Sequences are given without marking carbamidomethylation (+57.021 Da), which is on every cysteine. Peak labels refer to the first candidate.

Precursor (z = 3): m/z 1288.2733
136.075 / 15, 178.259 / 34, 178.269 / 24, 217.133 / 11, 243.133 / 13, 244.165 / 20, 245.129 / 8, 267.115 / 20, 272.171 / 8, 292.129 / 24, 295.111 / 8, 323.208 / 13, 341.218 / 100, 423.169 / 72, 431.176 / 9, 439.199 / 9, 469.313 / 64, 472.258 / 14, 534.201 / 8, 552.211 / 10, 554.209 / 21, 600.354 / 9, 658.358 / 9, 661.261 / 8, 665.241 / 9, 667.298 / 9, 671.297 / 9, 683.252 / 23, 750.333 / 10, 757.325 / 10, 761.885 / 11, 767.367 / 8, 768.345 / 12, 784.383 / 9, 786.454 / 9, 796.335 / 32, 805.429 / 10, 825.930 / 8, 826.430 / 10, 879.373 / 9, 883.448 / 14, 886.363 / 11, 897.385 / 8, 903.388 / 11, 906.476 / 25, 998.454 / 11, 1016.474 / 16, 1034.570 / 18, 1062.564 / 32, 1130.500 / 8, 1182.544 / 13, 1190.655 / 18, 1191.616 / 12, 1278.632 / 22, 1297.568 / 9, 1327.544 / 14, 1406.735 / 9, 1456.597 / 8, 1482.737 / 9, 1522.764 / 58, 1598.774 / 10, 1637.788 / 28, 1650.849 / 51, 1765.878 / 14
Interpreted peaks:
136.075,Imm-Y
217.133,internal-PF-CO
243.133,internal-EL
244.165,y2
245.129,internal-PF
267.115,internal-MY-CO
292.129,internal-YQ
295.111,internal-MY
323.208,y3-H2O
341.218,y3
423.169,internal-MYQ
431.176,internal-DSLD
472.258,y4
534.201,b4-H2O
552.211,b4
554.209,internal-MYQM
658.358,y6
665.241,b5-H2O
683.252,b5
761.885,y14++
768.345,a6
796.335,b6
805.429,y7
879.373,b7-H2O
897.385,b7
906.476,y8
1062.564,y10
1191.616,y11
1278.632,y12
1327.544,b12
1456.597,b13
1522.764,y14
1637.788,y15
Candidate peptides:
1. EMYQMITMGGNAELELVDSLDPFSEGVTFSVMPPK, probability 99%
Modifications: none; Monoisotopic mass: 3861.7861 Da; Error: +3.1 ppm; Backbone bonds with an ion: 17 of 34; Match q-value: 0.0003; Source protein: Structural maintenance of chromosomes protein 4 (SMC4, Q12267); Protein positions: 1280-1314; Observed mass: 3861.798 Da; Stretches of unproven order: E1-Q4, M8-A12, L14-L20, P22-F23, G26-V27, S30-V31, P34-K35

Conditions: Organism: Saccharomyces cerevisiae. Experimental condition: material: recombinant full-length Sgo1 with condensin holo-complex; treatment: BS3 crosslinking; extract: gel band, GluC then trypsin digest. The protease here was trypsin. The experiment used Orbitrap Fusion Lumos as its mass spectrometer.